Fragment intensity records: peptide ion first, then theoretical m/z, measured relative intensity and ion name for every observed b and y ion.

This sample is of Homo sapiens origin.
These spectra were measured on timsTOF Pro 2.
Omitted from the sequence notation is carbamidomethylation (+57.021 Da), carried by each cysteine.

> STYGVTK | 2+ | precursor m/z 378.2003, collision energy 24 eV
<peaks>
567.31 (100.00) = y5
404.25 (68.21) = y4
668.36 (16.96) = y6
609.29 (14.45) = b6
347.23 (10.98) = y3
248.16 (10.60) = y2
409.17 (10.41) = b4
</peaks>

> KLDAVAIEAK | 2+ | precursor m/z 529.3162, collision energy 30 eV
<peaks>
816.45 (100.00) = y8
929.53 (40.09) = y9
701.42 (33.62) = y7
347.19 (22.96) = y3
531.31 (22.96) = y5
218.15 (22.63) = y2
840.48 (20.96) = b8
428.25 (18.64) = b4
598.36 (17.80) = b6
242.19 (17.14) = b2
357.21 (15.14) = b3
711.44 (14.64) = b7
527.32 (13.98) = b5
630.38 (13.98) = y6
911.52 (7.65) = b9
460.28 (7.15) = y4
</peaks>

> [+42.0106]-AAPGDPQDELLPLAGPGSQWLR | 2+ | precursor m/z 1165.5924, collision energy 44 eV
<peaks>
1036.46 (100.00) = b10
474.28 (98.54) = y3
900.47 (86.77) = y8
1149.54 (80.86) = b11
602.34 (75.00) = y4
1181.64 (73.54) = y11
794.33 (69.14) = b8
971.51 (69.14) = y9
1294.73 (69.14) = y12
551.25 (52.93) = b6
689.37 (45.58) = y5
679.30 (38.23) = b7
454.19 (36.77) = b5
923.37 (33.81) = b9
843.45 (30.88) = y7
1536.85 (14.71) = y14
</peaks>

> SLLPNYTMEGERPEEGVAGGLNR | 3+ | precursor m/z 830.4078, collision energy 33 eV
<peaks>
1088.51 (100.00) = y20²⁺
982.96 (79.00) = y18²⁺
850.90 (77.29) = y16²⁺
627.83 (64.70) = y12²⁺
692.35 (56.30) = y13²⁺
549.78 (54.64) = y11²⁺
951.95 (53.76) = b17²⁺
696.33 (52.10) = b12²⁺
902.41 (52.10) = b16²⁺
785.38 (50.44) = y15²⁺
901.43 (50.44) = y17²⁺
789.41 (47.90) = b7
516.29 (47.07) = y5
1098.55 (44.53) = y11
743.42 (43.70) = y8
688.37 (42.85) = b6
1145.05 (42.85) = y21²⁺
314.21 (41.19) = b3
525.30 (37.82) = b5
987.47 (37.82) = b18²⁺
1039.98 (33.62) = y19²⁺
459.27 (29.42) = y4
720.86 (26.05) = y14²⁺
587.33 (20.17) = y6
1383.70 (17.65) = y13
201.12 (9.24) = b2
</peaks>

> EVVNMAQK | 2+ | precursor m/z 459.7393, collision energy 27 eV
<peaks>
690.36 (100.00) = y6
591.29 (90.23) = y5
477.25 (37.13) = y4
346.21 (26.56) = y3
229.12 (24.93) = b2
328.19 (18.43) = b3
442.23 (15.17) = b4
573.27 (11.38) = b5
772.37 (8.94) = b7
275.17 (7.32) = y2
789.43 (6.23) = y7
</peaks>

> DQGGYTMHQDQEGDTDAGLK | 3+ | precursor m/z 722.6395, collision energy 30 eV
<peaks>
961.91 (100.00) = y18²⁺
695.77 (36.96) = b12²⁺
776.38 (33.69) = y8
453.21 (33.42) = y9²⁺
707.32 (27.98) = y13²⁺
772.84 (27.71) = y14²⁺
823.36 (27.44) = y15²⁺
933.40 (26.90) = y17²⁺
781.79 (24.18) = b14²⁺
567.22 (23.91) = b10²⁺
905.42 (23.10) = y9
517.24 (22.01) = y10²⁺
317.22 (21.19) = y3
358.14 (20.39) = b4
631.25 (20.10) = b11²⁺
753.29 (20.10) = b7
244.09 (19.57) = b2
301.11 (19.57) = b3
890.35 (19.57) = b8
719.36 (19.02) = y7
638.79 (18.48) = y12²⁺
889.83 (18.48) = b16²⁺
724.28 (18.20) = b13²⁺
953.86 (17.93) = b18²⁺
832.32 (16.85) = b15²⁺
521.20 (15.49) = b5
574.76 (14.40) = y11²⁺
904.89 (13.85) = y16²⁺
1261.49 (13.85) = b11
604.33 (11.41) = y6
509.71 (10.87) = b9²⁺
925.35 (10.87) = b17²⁺
1148.51 (10.87) = y11
260.20 (10.33) = y2
1018.40 (10.33) = b9
503.28 (8.97) = y5
622.25 (6.79) = b6
388.26 (6.25) = y4
1133.43 (5.98) = b10
1033.48 (2.99) = y10
</peaks>

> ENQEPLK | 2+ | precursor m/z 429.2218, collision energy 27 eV
<peaks>
357.25 (100.00) = y3
614.35 (82.62) = y5
486.29 (66.46) = y4
260.20 (59.57) = y2
728.39 (34.42) = y6
501.19 (23.35) = b4
372.15 (23.06) = b3
244.09 (14.97) = b2
598.25 (8.98) = b5
</peaks>

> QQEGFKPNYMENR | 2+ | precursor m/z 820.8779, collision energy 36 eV
<peaks>
923.40 (100.00) = y7
826.35 (77.05) = y6
718.35 (75.68) = b6
289.16 (70.26) = y2
549.24 (63.53) = y4
712.31 (63.53) = y5
443.19 (55.42) = b4
590.26 (47.29) = b5
1051.50 (47.29) = y8
418.20 (35.13) = y3
815.40 (17.57) = b7
</peaks>

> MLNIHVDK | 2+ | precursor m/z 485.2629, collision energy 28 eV
<peaks>
725.39 (100.00) = y6
498.27 (57.91) = y4
838.48 (45.17) = y7
708.39 (42.11) = b6
609.32 (40.36) = b5
611.35 (35.52) = y5
359.17 (32.45) = b3
472.26 (29.39) = b4
361.21 (28.08) = y3
245.13 (26.32) = b2
262.14 (21.06) = y2
823.41 (20.18) = b7
</peaks>